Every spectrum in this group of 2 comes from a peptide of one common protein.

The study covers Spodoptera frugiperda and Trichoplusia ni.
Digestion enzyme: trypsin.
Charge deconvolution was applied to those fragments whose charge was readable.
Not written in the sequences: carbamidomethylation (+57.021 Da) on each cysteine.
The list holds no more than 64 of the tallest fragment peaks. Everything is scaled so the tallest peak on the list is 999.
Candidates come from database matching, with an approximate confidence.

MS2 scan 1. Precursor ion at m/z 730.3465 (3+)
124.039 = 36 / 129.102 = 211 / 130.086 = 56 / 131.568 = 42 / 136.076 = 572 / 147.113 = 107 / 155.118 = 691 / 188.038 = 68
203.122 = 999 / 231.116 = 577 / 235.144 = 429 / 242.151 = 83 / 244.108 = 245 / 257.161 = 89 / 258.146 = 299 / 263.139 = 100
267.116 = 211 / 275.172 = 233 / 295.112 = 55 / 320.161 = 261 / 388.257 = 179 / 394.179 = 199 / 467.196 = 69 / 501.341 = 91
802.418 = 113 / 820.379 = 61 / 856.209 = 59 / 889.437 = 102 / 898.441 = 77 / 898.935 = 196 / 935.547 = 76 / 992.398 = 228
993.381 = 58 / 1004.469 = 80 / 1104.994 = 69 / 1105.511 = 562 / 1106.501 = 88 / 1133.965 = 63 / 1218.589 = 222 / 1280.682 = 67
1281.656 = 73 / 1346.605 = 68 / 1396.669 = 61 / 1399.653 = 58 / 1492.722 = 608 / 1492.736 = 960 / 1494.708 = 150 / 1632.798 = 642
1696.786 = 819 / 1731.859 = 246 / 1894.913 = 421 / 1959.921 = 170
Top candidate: VMYVGM[Oxidation]PDTEDRYDILQK
Match confidence: almost certain
Next best: -
Peak assignments:
m/z 129.102: y1-H2O+
m/z 130.086: y1-NH3+
m/z 136.076: imm Y
m/z 147.113: y1+
m/z 203.122: a2+
m/z 231.116: b2+
m/z 235.144: internal-YV-CO
m/z 242.151: internal-LQ
m/z 257.161: y2-H2O+
m/z 258.146: y2-NH3+
m/z 263.139: internal-YV
m/z 267.116: internal-MY-CO
m/z 275.172: y2+
m/z 295.112: internal-MY
m/z 320.161: internal-YVG
m/z 388.257: y3+
m/z 394.179: b3+
m/z 467.196: internal-YVGM[Oxidation]
m/z 501.341: y4+
m/z 820.379: y13++
m/z 889.437: y15-H2O++
m/z 898.441: y15++
m/z 935.547: y7+
m/z 1346.605: b12-CH4SO+
m/z 1492.722: y12+
m/z 1632.798: y14-CH4SO+
m/z 1696.786: y14+
m/z 1731.859: y15-CH4SO+
m/z 1894.913: y16-CH4SO+

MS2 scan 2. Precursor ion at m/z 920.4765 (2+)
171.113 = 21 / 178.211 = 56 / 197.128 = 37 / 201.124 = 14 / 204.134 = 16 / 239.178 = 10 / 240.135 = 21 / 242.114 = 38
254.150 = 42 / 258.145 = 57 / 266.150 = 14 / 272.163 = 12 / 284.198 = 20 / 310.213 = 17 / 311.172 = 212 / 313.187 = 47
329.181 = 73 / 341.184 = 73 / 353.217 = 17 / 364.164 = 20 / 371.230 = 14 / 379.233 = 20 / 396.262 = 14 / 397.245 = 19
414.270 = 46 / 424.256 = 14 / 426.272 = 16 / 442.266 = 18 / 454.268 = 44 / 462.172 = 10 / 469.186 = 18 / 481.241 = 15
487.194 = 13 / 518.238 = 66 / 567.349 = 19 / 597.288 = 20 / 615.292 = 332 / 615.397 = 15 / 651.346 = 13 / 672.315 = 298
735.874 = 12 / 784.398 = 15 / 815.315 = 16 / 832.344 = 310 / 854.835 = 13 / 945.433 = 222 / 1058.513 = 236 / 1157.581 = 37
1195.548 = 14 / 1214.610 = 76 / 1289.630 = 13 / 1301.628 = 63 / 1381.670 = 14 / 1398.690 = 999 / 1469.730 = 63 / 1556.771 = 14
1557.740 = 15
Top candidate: LGLSAPSGVLLCGPPGCGK
Match confidence: almost certain
Next best: -
Peak assignments:
m/z 171.113: b2+
m/z 201.124: internal-LS
m/z 204.134: y2+
m/z 240.135: internal-GLS-H2O
m/z 242.114: internal-PSG
m/z 258.145: internal-GLS
m/z 284.198: b3+
m/z 329.181: internal-GLSA
m/z 341.184: internal-PSGV
m/z 353.217: b4-H2O+
m/z 364.164: y3+
m/z 371.230: b4+
m/z 414.270: a5+
m/z 424.256: b5-H2O+
m/z 442.266: b5+
m/z 454.268: internal-PSGVL
m/z 469.186: internal-PPGCG
m/z 518.238: y5+
m/z 567.349: internal-PSGVLL
m/z 615.292: y6+
m/z 672.315: y7+
m/z 815.315: y8-NH3+
m/z 832.344: y8+
m/z 945.433: y9+
m/z 1058.513: y10+
m/z 1157.581: y11+
m/z 1214.610: y12+
m/z 1301.628: y13+
m/z 1381.670: y14-NH3+
m/z 1398.690: y14+
m/z 1469.730: y15+
m/z 1556.771: y16+

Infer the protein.
Nuclear valosin-containing protein-like (LOC113495566, A0A7E5VP84, Trichoplusia ni).

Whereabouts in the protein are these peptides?
LGLSAPSGVLLCGPPGCGK (603-621), VMYVGMPDTEDRYDILQK (736-753).

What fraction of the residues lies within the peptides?
A total of 37 of 866 residues (4%).